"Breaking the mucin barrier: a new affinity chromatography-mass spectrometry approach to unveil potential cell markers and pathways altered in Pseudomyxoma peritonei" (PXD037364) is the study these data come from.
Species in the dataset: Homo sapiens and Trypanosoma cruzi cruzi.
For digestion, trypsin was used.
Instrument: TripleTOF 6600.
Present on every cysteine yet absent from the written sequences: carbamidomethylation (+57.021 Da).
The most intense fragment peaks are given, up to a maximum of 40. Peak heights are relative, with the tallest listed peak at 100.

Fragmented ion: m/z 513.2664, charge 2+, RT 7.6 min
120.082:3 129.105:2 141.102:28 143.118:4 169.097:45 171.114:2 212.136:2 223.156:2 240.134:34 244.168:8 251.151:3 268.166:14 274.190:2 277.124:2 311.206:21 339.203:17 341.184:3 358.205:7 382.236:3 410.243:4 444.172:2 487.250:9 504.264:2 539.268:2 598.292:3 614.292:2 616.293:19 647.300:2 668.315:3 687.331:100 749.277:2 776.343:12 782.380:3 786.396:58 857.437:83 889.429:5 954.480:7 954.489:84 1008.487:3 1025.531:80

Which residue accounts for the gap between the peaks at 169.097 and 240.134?
Measured gap 71.037 versus residue mass 71.037: a match to alanine (A).

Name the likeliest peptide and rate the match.
APAVAEENPK [confident, 99%]

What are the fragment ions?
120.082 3 ?
129.105 2 ?
141.102 28 a2
143.118 4 int(AV-CO)
169.097 45 b2
171.114 2 int(AV)
212.136 2 ?
223.156 2 ?
240.134 34 b3
244.168 8 y2
251.151 3 ?
268.166 14 int(PAV)
274.190 2 ?
277.124 2 ?
311.206 21 a4
339.203 17 b4
341.184 3 y3-NH3
358.205 7 y3
382.236 3 ?
410.243 4 b5
444.172 2 int(AEEN)
487.250 9 y4
504.264 2 prec-H2O++
539.268 2 ?
598.292 3 ?
614.292 2 ?
616.293 19 y5
647.300 2 ?
668.315 3 ?
687.331 100 y6
749.277 2 ?
776.343 12 ?
782.380 3 ?
786.396 58 y7
857.437 83 y8
889.429 5 ?
954.480 7 ?
954.489 84 y9
1008.487 3 ?
1025.531 80 prec

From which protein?
Insulin-like growth factor-binding protein 6 (IGFBP6, P24592, Homo sapiens), residues 109 to 118.